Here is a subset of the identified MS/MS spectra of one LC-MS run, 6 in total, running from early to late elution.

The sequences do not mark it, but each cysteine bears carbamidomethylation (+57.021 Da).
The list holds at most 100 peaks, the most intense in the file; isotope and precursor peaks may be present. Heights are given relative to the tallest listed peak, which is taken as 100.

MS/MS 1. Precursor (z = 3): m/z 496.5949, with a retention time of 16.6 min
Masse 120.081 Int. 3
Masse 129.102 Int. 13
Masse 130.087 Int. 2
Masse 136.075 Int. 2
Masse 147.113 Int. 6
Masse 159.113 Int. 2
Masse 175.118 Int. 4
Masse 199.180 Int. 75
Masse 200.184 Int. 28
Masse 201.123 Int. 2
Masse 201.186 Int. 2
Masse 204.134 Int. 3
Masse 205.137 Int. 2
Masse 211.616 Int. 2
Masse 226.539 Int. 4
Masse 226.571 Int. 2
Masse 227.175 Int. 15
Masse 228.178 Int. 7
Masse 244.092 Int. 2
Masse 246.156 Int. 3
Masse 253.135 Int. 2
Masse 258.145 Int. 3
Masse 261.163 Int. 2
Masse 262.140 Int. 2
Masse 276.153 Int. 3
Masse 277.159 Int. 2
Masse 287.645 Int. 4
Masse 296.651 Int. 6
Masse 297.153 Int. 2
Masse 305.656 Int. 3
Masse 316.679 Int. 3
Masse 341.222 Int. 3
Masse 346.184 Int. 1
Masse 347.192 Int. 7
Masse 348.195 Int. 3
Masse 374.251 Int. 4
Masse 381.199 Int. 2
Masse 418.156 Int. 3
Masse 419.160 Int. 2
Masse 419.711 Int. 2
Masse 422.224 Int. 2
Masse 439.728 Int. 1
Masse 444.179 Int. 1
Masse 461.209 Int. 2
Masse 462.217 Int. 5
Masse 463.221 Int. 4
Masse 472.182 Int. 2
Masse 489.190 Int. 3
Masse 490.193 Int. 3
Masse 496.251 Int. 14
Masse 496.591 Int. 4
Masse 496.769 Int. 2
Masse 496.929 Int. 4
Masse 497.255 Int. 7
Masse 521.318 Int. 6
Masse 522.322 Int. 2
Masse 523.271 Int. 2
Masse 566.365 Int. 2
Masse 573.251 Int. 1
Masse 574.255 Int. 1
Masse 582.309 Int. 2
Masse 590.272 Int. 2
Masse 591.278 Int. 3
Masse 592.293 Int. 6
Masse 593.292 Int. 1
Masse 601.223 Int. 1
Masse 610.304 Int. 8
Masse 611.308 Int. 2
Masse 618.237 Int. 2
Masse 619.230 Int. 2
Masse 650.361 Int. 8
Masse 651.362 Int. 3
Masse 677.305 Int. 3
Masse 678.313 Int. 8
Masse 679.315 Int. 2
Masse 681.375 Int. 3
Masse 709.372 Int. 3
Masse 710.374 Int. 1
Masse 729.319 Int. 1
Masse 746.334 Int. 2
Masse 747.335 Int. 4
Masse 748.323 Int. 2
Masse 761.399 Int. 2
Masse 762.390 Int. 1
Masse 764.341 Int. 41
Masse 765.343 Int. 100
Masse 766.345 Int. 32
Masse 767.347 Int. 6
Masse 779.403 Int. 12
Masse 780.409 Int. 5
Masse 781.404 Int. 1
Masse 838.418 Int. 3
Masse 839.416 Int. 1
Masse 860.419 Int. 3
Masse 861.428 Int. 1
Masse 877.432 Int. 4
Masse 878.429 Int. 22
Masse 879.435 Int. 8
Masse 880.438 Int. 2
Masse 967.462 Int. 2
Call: RHGATSVEEFKAR (99%)
Matched intensity: 20%
Cleavages seen: 9 of 12
Order not shown by the fragments: R1-A4
Peak annotations: 175.118 is y1 | 246.156 is y2 | 374.251 is y3 | 521.318 is y4 | 261.163 is y4^2 | 650.361 is y5 | 779.403 is y6 | 422.224 is b4 | 211.616 is b4^2 | 523.271 is b5 | 262.140 is b5^2 | 610.304 is b6 | 305.656 is b6^2 | 709.372 is b7 | 838.418 is b8 | 419.711 is b8^2 | 967.462 is b9 | 316.679 is y5-H2O^2 | 761.399 is y6-H2O | 381.199 is y6-H2O^2 | 276.153 is b2-H2O | 253.135 is b5-H2O^2 | 592.293 is b6-H2O | 296.651 is b6-H2O^2 | 346.184 is b7-H2O^2 | 582.309 is a6 | 681.375 is a7 | 496.591 is parent^3 | 120.081 is F immonium | 297.153 is b6-H2O^2+i | 496.929 is parent^3+i | 522.322 is y4+i | 593.292 is b6-H2O+i | 611.308 is b6+i | 651.362 is y5+i | 710.374 is b7+i | 780.409 is y6+i | 839.416 is b8+i

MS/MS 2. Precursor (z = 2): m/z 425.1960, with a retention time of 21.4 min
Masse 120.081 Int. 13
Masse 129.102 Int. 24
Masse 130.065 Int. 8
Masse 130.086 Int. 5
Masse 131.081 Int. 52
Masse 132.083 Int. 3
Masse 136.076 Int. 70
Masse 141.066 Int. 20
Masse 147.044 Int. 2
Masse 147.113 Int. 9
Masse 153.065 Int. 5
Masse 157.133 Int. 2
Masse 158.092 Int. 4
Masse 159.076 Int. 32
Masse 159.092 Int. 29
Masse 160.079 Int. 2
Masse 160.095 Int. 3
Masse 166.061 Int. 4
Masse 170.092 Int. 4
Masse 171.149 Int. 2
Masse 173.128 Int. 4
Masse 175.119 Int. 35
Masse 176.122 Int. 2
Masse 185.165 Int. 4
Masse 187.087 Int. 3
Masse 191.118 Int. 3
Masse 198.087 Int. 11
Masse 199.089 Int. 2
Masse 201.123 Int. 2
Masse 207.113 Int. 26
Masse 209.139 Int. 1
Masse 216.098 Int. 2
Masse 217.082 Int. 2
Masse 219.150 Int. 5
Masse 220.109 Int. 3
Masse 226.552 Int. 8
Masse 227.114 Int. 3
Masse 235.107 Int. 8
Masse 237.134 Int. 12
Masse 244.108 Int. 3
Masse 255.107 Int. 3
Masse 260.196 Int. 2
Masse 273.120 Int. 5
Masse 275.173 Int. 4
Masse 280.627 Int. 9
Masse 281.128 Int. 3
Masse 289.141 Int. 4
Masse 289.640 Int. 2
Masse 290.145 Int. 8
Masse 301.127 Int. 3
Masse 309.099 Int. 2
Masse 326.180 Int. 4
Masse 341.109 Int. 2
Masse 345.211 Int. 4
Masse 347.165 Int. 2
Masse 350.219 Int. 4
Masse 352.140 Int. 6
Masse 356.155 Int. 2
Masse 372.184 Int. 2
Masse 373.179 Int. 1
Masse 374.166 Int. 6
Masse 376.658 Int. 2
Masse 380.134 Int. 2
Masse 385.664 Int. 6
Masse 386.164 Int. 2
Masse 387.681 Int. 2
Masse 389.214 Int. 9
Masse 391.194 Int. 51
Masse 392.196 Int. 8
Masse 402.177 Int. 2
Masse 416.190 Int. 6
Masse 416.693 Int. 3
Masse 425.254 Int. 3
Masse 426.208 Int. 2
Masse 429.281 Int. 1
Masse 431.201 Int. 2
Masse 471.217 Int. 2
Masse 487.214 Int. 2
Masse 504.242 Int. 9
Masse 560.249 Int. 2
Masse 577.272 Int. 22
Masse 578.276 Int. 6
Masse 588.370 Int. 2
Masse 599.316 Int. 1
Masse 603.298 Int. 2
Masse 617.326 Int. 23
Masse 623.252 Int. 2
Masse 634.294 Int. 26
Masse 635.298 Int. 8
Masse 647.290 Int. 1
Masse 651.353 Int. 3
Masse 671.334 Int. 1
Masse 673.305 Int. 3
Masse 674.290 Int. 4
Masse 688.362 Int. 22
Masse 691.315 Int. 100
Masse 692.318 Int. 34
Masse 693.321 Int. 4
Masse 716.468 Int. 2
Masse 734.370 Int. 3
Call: GTGGWTDR (99%)
Matched intensity: 59%
Cleavages seen: 6 of 7
Order not shown by the fragments: G1-T2
Peak annotations: 175.119 is y1 | 290.145 is y2 | 391.194 is y3 | 577.272 is y4 | 289.141 is y4^2 | 634.294 is y5 | 691.315 is y6 | 159.076 is b2 | 216.098 is b3 | 273.120 is b4 | 560.249 is b6 | 158.092 is y1-NH3 | 373.179 is y3-H2O | 374.166 is y3-NH3 | 280.627 is y4-NH3^2 | 673.305 is y6-H2O | 674.290 is y6-NH3 | 387.681 is y7-H2O^2 | 141.066 is b2-H2O | 198.087 is b3-H2O | 255.107 is b4-H2O | 131.081 is a2 | 416.190 is parent-H2O^2 | 217.082 is internal TD | 244.108 is internal GW | 301.127 is internal GGW | 402.177 is internal TGGW | 159.092 is W immonium | 132.083 is a2+i | 160.079 is b2+i | 160.095 is W immonium+i | 176.122 is y1+i | 199.089 is b3-H2O+i | 281.128 is y4-NH3^2+i | 289.640 is y4^2+i | 392.196 is y3+i | 416.693 is parent-H2O^2+i | 578.276 is y4+i | 635.298 is y5+i | 692.318 is y6+i | 693.321 is y6+2i

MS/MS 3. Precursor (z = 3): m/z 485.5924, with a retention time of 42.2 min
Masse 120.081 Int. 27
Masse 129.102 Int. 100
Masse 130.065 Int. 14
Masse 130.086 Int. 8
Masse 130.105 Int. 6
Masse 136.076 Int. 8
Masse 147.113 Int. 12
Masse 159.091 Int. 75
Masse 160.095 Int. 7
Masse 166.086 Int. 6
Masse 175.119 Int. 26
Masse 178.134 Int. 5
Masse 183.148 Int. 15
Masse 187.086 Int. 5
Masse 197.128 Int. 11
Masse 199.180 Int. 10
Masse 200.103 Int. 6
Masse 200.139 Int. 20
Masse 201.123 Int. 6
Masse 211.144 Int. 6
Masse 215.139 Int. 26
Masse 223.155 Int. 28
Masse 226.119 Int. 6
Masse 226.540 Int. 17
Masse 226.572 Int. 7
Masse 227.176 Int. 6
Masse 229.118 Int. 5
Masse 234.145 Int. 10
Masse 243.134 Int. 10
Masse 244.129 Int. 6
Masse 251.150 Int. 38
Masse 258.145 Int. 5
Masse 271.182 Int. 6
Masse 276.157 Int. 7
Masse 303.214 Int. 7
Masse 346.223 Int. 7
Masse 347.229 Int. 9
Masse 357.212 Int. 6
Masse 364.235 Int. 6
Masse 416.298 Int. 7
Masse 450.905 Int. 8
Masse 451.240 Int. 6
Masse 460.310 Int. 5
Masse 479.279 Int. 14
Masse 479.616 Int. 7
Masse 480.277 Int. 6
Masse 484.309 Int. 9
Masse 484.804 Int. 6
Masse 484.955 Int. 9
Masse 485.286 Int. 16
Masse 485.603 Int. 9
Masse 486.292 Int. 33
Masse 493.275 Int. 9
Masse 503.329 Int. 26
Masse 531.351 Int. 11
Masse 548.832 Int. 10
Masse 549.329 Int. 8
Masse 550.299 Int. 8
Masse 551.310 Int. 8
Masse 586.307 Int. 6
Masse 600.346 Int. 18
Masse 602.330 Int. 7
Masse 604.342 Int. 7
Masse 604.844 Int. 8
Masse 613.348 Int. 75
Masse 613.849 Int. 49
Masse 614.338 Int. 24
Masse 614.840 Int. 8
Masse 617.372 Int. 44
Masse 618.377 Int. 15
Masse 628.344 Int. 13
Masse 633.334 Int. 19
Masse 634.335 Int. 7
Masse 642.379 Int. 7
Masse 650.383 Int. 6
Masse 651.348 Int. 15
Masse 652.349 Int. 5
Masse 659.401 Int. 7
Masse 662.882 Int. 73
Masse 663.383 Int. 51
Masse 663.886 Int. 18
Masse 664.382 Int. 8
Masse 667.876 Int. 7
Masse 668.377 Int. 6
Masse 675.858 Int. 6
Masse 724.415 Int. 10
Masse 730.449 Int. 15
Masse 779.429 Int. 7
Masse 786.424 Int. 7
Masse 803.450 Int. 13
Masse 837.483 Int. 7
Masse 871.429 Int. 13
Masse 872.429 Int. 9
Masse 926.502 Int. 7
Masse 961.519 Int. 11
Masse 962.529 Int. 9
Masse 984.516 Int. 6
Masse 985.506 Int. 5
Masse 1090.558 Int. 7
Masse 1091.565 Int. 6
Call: NIDKIYERFEK (90%)
Matched intensity: 15%
Cleavages seen: 4 of 10
Order not shown by the fragments: N1-K4, Y6-F9
Peak annotations: 147.113 is y1 | 276.157 is y2 | 871.429 is y6 | 984.516 is y7 | 129.102 is y1-H2O | 130.086 is y1-NH3 | 258.145 is y2-H2O | 200.139 is a2 | 120.081 is F immonium | 136.076 is Y immonium | 130.105 is y1-H2O+i | 872.429 is y6+i
Likely co-fragmented peptide: HLLEGTWNSLKR (3+, m/z 485.27): 175.119 is y1 | 251.150 is b2 | 303.214 is y2 | 364.235 is b3 | 416.298 is y3 | 493.275 is b4 | 503.329 is y4 | 550.299 is b5 | 617.372 is y5 | 651.348 is b6 | 803.450 is y6 | 961.519 is y8 | 1090.558 is y9

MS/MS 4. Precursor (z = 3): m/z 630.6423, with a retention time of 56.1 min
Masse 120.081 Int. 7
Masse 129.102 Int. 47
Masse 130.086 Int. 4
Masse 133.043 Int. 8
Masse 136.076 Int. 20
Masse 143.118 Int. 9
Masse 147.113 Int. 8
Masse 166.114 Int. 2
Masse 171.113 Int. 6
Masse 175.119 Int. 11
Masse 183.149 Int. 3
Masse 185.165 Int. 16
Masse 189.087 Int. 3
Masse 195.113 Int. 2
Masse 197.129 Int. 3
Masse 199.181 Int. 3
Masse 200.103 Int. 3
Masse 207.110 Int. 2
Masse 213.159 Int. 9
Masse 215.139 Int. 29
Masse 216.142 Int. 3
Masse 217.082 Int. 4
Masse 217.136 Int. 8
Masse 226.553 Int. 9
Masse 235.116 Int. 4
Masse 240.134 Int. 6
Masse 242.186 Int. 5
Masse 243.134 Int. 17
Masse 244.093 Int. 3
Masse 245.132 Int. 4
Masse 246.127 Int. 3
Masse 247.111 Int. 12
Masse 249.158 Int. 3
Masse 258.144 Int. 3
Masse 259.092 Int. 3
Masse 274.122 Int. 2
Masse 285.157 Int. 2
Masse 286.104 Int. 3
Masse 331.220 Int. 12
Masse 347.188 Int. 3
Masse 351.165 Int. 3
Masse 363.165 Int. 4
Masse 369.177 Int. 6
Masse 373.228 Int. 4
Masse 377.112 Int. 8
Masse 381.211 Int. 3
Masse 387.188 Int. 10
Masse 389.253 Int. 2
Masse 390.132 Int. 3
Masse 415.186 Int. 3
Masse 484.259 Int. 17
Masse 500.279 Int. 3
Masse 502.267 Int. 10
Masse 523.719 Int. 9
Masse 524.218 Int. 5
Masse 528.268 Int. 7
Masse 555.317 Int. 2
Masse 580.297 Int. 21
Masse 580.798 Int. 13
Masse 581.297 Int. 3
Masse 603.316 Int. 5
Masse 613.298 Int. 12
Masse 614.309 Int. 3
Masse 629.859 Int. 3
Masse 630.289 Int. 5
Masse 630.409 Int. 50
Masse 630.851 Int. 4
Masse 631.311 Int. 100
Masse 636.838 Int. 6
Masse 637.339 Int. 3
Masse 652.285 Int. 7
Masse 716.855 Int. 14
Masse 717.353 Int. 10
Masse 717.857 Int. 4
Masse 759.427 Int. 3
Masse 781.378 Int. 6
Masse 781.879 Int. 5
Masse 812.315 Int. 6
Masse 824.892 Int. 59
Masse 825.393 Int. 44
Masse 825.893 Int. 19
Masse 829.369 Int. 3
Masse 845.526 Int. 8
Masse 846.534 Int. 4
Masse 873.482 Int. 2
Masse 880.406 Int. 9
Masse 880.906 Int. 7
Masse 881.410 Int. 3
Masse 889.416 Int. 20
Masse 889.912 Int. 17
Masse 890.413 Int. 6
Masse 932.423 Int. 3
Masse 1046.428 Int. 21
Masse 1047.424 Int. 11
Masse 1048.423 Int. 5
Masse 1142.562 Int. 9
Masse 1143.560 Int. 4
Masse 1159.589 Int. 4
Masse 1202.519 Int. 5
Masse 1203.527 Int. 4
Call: VLYAQIGVPHCPYCGR (99%)
Matched intensity: 14%
Cleavages seen: 6 of 15
Order not shown by the fragments: V1-L2, Y3-I6, G7-V8, P9-H10, P12-G15
Peak annotations: 175.119 is y1 | 652.285 is y5 | 812.315 is y6 | 1046.428 is y8 | 523.719 is y8^2 | 1202.519 is y10 | 213.159 is b2 | 185.165 is a2 | 133.043 is C(cam) immonium | 136.076 is Y immonium | 524.218 is y8^2+i | 1047.424 is y8+i | 1048.423 is y8+2i | 1203.527 is y10+i

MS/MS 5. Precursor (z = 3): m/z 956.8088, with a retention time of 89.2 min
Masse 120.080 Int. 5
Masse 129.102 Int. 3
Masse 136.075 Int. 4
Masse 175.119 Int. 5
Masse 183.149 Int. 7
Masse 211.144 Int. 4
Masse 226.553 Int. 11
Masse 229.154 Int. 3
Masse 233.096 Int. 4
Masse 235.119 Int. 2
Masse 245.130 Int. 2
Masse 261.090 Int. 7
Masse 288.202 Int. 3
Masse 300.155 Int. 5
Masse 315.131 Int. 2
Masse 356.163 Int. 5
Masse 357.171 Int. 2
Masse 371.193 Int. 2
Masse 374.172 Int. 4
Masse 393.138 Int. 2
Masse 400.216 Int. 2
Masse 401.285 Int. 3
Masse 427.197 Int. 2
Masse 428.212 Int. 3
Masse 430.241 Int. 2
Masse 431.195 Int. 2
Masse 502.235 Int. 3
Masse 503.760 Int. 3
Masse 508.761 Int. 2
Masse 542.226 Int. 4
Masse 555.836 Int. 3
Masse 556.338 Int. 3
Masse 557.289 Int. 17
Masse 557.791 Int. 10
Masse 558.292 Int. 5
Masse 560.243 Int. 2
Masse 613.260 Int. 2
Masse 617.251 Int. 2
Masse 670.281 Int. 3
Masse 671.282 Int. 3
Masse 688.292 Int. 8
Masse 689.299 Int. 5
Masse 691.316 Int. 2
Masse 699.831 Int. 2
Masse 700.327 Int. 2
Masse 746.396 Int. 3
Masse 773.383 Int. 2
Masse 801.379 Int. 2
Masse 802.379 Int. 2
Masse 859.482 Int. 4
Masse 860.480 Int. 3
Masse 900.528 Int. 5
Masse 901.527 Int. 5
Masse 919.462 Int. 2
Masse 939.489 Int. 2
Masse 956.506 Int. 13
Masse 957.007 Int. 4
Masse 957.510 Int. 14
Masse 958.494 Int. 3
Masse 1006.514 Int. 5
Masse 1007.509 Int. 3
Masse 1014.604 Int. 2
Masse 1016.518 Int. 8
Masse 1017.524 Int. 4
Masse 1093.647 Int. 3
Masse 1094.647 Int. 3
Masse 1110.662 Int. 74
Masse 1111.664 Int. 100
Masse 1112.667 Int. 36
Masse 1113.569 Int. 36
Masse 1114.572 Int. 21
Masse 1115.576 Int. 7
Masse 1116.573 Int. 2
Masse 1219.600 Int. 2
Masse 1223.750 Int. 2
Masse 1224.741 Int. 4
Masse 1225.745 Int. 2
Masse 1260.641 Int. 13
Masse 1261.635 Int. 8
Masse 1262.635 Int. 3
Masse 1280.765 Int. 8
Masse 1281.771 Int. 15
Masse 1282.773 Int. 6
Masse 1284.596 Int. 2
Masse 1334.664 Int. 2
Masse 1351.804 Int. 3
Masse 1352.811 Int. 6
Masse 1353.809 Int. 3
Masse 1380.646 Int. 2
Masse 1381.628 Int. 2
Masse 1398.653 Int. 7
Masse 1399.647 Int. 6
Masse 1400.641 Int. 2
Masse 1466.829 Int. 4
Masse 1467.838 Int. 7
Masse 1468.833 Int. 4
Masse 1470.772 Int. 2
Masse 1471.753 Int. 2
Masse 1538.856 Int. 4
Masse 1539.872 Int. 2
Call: HPINLGNIM(ox)YDNPIFPPCTAEAVLR (99%)
Matched intensity: 33%
Cleavages seen: 12 of 24
Order not shown by the fragments: H1-P2, I3-N7, Y10-D11, P13-I14, C18-V23
Peak annotations: 175.119 is y1 | 288.202 is y2 | 919.462 is y8 | 1016.518 is y9 | 508.761 is y9^2 | 1113.569 is y10 | 557.289 is y10^2 | 1260.641 is y11 | 1470.772 is y13 | 235.119 is b2 | 746.396 is b7 | 859.482 is b8 | 430.241 is b8^2 | 1006.514 is b9 | 503.760 is b9^2 | 1284.596 is b11 | 1398.653 is b12 | 699.831 is b12^2 | 1380.646 is b12-H2O | 1381.628 is b12-NH3 | 691.316 is b12-NH3^2 | 300.155 is internal EAV | 371.193 is internal AEAV | 393.138 is internal YDN | 120.080 is F immonium | 136.075 is Y immonium | 557.791 is y10^2+i | 558.292 is y10^2+2i | 700.327 is b12^2+i | 860.480 is b8+i | 1007.509 is b9+i | 1017.524 is y9+i | 1114.572 is y10+i | 1115.576 is y10+2i | 1116.573 is y10+3i | 1261.635 is y11+i | 1262.635 is y11+2i | 1399.647 is b12+i | 1400.641 is b12+2i

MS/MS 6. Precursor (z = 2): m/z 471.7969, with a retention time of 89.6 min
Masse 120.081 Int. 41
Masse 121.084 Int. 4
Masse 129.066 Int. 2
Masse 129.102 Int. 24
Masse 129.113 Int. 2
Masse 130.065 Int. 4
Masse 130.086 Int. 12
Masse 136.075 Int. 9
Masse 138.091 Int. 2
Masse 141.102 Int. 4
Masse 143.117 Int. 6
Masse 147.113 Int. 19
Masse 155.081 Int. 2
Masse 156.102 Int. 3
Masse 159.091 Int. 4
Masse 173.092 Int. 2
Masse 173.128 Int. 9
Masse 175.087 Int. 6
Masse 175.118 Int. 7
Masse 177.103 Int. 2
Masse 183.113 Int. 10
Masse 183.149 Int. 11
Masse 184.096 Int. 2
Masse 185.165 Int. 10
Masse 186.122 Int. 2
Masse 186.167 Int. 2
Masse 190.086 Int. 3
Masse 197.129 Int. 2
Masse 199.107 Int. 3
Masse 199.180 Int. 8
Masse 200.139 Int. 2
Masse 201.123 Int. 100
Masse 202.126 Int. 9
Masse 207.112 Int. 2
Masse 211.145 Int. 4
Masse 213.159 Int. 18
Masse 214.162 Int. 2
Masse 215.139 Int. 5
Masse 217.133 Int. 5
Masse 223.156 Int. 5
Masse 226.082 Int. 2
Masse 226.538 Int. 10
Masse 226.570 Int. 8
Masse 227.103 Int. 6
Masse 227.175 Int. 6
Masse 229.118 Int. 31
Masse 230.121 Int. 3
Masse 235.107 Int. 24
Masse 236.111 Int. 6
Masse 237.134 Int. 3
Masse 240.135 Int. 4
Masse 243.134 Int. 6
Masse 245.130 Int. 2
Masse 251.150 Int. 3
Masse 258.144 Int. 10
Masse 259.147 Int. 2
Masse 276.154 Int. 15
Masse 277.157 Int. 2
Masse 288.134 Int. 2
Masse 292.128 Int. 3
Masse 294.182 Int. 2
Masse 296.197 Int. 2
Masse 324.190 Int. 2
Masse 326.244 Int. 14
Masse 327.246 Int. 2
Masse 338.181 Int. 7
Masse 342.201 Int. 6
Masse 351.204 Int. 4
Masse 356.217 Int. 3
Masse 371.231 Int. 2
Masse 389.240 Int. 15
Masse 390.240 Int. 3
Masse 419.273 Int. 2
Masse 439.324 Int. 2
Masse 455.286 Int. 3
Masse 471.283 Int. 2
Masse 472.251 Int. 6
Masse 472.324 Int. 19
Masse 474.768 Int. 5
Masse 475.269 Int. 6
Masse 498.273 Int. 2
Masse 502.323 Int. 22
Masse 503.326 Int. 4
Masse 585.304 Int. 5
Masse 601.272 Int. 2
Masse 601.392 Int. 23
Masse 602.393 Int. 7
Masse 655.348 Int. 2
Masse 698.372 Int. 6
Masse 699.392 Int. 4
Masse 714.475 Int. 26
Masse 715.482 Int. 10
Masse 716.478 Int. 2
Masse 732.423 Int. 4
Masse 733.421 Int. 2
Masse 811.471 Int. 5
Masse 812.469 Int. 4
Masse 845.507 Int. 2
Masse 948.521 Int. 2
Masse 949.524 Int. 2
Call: DLLVLLEK (99%)
Matched intensity: 56%
Cleavages seen: 6 of 7
Order not shown by the fragments: D1-L2
Peak annotations: 147.113 is y1 | 276.154 is y2 | 389.240 is y3 | 502.323 is y4 | 601.392 is y5 | 714.475 is y6 | 229.118 is b2 | 342.201 is b3 | 129.102 is y1-H2O | 130.086 is y1-NH3 | 258.144 is y2-H2O | 371.231 is y3-H2O | 324.190 is b3-H2O | 201.123 is a2 | 185.165 is internal LV-CO | 199.180 is internal LL-CO | 213.159 is internal LV | 215.139 is internal LE-CO | 227.175 is internal LL | 243.134 is internal LE | 326.244 is internal LLV | 356.217 is internal LLE | 455.286 is internal VLLE | 186.167 is internal LV-CO+i | 202.126 is a2+i | 214.162 is internal LV+i | 230.121 is b2+i | 259.147 is y2-H2O+i | 277.157 is y2+i | 327.246 is internal LLV+i | 390.240 is y3+i | 503.326 is y4+i | 602.393 is y5+i | 715.482 is y6+i
Likely co-fragmented peptide: DFTVHIISFGFK (3+, m/z 470.92): 294.182 is y2 | 351.204 is y3 | 498.273 is y4 | 585.304 is y5 | 811.471 is y7

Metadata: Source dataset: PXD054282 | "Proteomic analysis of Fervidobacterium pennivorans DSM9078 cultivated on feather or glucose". Species sampled: Fervidobacterium pennivorans DSM 9078. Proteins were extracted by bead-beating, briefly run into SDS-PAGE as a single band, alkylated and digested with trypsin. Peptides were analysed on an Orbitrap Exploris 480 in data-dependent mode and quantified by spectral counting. Conditions of this sample: strain: DSM 9078; genome: CP003260. Proteolytic enzyme: trypsin. Spectra from Orbitrap Exploris 480.